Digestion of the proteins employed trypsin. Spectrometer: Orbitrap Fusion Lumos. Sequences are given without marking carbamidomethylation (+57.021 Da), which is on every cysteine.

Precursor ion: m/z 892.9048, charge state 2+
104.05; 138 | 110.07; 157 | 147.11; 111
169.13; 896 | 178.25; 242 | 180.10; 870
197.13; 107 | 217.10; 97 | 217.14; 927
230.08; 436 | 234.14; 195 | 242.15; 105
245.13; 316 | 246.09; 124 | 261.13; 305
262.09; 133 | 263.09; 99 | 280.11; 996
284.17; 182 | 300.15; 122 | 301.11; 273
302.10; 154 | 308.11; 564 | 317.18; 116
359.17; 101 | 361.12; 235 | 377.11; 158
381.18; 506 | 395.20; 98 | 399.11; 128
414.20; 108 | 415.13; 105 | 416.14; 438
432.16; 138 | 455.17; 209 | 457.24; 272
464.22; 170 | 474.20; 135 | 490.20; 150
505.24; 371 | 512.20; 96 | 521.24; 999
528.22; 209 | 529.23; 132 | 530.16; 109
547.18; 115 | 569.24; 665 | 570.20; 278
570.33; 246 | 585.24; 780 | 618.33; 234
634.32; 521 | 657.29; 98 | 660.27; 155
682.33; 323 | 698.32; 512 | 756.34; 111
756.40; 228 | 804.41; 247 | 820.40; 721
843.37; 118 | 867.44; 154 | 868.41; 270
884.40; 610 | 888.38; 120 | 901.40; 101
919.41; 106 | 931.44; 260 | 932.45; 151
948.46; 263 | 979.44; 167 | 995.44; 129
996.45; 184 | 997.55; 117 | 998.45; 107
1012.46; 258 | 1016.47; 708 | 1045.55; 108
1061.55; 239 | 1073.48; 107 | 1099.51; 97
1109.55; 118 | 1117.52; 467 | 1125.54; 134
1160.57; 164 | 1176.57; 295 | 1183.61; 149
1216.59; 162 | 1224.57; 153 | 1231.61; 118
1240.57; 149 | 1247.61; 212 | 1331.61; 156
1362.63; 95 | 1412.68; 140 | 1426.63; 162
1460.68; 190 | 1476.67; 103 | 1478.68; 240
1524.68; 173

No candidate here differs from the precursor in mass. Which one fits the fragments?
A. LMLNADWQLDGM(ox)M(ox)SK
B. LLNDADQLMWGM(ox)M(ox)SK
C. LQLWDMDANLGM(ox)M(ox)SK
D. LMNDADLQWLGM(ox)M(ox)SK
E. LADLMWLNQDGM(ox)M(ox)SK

LMNDADLQWLGM(ox)M(ox)SK, labeled D. The counts of b and y ions that match are 7 for A, 5 for B, 7 for C, 16 for D and 6 for E.

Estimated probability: 99%
Peaks accounted for:
104.05 → imm(M)
147.11 → y1
217.14 → a2
234.14 → y2
245.13 → b2
300.15 → internal ADL
301.11 → internal NDA
302.10 → internal DAD
317.18 → y3-CH4SO
359.17 → b3
361.12 → internal MND
381.18 → y3
416.14 → internal NDAD
432.16 → internal MNDA
464.22 → y4-CH4SO
474.20 → b4
521.24 → y5-CH4SO
528.22 → y4
585.24 → y5
634.32 → y6-CH4SO
660.27 → b6
698.32 → y6
820.40 → y7-CH4SO
884.40 → y7
901.40 → b8
948.46 → y8-CH4SO
995.44 → y8-NH3
1012.46 → y8
1061.55 → y9-CH4SO
1125.54 → y9
1176.57 → y10-CH4SO
1240.57 → y10
1247.61 → y11-CH4SO
1362.63 → y12-CH4SO
1426.63 → y12
1476.67 → y13-CH4SO
Looks chimeric with: CFFDVTPYIDDEHK, charge 2, m/z 893.39; its peaks: y2 284.17, b2 308.11, b3 455.17, b4 570.20, y7 919.41, y8 1016.47, y9 1117.52, y10 1216.59, y11 1331.61, y12 1478.68